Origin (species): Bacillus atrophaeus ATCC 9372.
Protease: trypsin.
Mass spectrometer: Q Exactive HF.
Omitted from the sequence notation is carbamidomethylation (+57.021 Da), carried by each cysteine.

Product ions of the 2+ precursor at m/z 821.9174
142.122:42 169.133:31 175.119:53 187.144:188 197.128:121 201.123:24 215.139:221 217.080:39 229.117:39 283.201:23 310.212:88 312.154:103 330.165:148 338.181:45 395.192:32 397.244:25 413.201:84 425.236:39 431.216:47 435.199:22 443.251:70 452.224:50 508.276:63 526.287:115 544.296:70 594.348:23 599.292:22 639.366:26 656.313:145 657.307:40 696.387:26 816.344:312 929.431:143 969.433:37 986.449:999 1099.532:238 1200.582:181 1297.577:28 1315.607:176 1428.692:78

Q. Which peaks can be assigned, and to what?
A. 175.119 y1 | 187.144 a2 | 197.128 b2-18 | 201.123 int LD-28 | 215.139 b2 | 217.080 int DT | 229.117 int LD | 310.212 b3-18 | 312.154 int TLD-18 | 330.165 int TLD | 338.181 y2 | 425.236 b4-18 | 431.216 int TLDT | 435.199 y3-17 | 443.251 b4 | 452.224 y3 | 526.287 b5-18 | 544.296 b5 | 599.292 y4 | 639.366 b6-18 | 656.313 y5 | 696.387 b7-18 | 816.344 y6 | 929.431 y7 | 986.449 y8 | 1099.532 y9 | 1200.582 y10 | 1315.607 y11 | 1428.692 y12

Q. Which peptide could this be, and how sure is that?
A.
  LTLDTIGLCGFNYR	firm

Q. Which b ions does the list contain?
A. b2, b4 and b5.

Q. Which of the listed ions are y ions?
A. y1, y2, y3, y4, y5, y6, y7, y8, y9, y10, y11 and y12.

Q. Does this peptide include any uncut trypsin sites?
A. None present.